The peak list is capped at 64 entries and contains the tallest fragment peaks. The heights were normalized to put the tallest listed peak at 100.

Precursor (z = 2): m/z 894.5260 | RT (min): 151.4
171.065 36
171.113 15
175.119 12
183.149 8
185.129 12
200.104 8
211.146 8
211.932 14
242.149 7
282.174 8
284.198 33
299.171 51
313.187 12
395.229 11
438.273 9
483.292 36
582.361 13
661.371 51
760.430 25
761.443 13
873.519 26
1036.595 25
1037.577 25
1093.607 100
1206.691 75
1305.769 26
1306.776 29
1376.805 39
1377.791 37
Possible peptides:
1) VAQLAVIGYIVPEIFR 0.99
Modified residues: none | Formula: C86H138N20O21 | Matched intensity: 79% | Backbone bonds with an ion: 11 of 15 | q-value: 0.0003 | Precursor neutral mass: 1787.037 Da | Stretches of unproven order: V1-A2, P12-F15
Peak assignments:
171.065 36 ?
171.113 15 b2
175.119 12 y1
183.149 8 ?
185.129 12 int. LA
200.104 8 int. AQ
211.146 8 ?
211.932 14 ?
242.149 7 int. QL
282.174 8 ?
284.198 33 int. LAV
299.171 51 b3
313.187 12 int. AQL
395.229 11 b4-NH3
438.273 9 ?
483.292 36 b5
582.361 13 b6
661.371 51 y5
760.430 25 y6
761.443 13 ?
873.519 26 y7
1036.595 25 y8
1037.577 25 ?
1093.607 100 y9
1206.691 75 y10
1305.769 26 y11
1306.776 29 y11 iso1
1376.805 39 y12
1377.791 37 ?

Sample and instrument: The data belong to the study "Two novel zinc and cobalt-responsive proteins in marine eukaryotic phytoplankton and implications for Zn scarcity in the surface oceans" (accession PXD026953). The protease used was trypsin. Run on Q Exactive.